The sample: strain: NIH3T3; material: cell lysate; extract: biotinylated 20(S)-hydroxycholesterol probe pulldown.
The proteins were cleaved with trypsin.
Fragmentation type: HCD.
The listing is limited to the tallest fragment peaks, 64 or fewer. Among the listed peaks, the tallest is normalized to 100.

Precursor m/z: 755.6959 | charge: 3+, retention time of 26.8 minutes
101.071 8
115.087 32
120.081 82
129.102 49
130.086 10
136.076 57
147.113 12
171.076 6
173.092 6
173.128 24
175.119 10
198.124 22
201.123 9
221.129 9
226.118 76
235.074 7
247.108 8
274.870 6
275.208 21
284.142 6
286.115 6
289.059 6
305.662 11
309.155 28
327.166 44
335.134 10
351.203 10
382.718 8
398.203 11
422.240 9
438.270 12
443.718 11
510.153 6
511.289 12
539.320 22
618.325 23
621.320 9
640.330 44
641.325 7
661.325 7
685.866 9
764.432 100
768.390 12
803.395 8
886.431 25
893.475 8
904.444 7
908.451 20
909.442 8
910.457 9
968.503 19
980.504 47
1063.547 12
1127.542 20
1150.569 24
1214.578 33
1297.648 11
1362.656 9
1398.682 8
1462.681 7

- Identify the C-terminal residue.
  Lysine, symbol K.

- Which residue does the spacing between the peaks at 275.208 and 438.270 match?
  That is a gap of 163.062, so it matches tyrosine (Y) (residue mass 163.063).

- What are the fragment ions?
  y1+ = 147.113 | y2+ = 275.208 | y3+ = 438.270 | y4+ = 539.320 | y6+ = 764.432 | y6++ = 382.718 | y7+ = 893.475 | y8+ = 980.504 | y9+ = 1127.542 | y10+ = 1214.578 | y12+ = 1462.681 | b2+ = 226.118 | b3+ = 327.166 | b4+ = 398.203 | b5+ = 511.289 | b6+ = 640.330 | b7+ = 803.395 | b8+ = 904.444 | y1-H2O+ = 129.102 | y1-NH3+ = 130.086 | y9-CH4SO+ = 1063.547 | y10-CH4SO+ = 1150.569 | y11-CH4SO+ = 1297.648 | y12-CH4SO+ = 1398.682 | b3-H2O+ = 309.155 | b8-H2O+ = 886.431 | a2+ = 198.124 | internal TA = 173.092 | internal SM[+15.9949] = 235.074 | internal PQTYK = 618.325 | imm(Q) = 101.071 | imm(F) = 120.081 | imm(Y) = 136.076

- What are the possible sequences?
  PQTALEYTFSM[+15.9949]SEPQTYKK
Reliability: 99%

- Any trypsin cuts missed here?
  Yes: after K18 (1 in all).